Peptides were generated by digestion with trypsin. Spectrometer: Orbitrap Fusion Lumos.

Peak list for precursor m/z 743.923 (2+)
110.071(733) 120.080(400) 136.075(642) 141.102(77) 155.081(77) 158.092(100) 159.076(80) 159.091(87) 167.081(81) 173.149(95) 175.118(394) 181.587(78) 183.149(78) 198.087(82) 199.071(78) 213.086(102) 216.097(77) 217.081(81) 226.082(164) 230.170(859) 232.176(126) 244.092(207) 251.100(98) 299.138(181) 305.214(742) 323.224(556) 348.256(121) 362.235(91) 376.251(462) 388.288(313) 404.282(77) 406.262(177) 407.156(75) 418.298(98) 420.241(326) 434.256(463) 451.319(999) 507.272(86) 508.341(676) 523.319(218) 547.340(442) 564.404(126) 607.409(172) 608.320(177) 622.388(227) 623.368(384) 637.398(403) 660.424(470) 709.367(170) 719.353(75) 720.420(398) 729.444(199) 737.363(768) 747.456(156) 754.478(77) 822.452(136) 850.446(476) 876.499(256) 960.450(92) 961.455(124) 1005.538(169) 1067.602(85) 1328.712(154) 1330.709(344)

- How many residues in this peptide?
  Length: 7 residues.

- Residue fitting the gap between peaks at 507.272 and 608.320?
  A residue mass of 101.048, that of threonine (T), matches the observed gap of 101.048.

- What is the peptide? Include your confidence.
  (+304.21)-DSTEIWK(+304.21), 98%

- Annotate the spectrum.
  imm. W = 159.091, cleaved tag = 305.214, b(1) = 420.241, y(1) = 451.319, b(2) = 507.272, b(3) = 608.320, y(2) = 637.398, a(4) = 709.367, b(4)-18 = 719.353, b(4) = 737.363, a(5) = 822.452, b(5) = 850.446, y(6) = 1067.602

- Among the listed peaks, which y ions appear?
  y1, y2 and y6.

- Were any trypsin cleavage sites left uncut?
  No missed sites.

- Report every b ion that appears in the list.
  b1, b2, b3, b4 and b5.

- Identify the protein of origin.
  18S rRNA aminocarboxypropyltransferase (Tsr3, Q5HZH2), residues 309 to 315.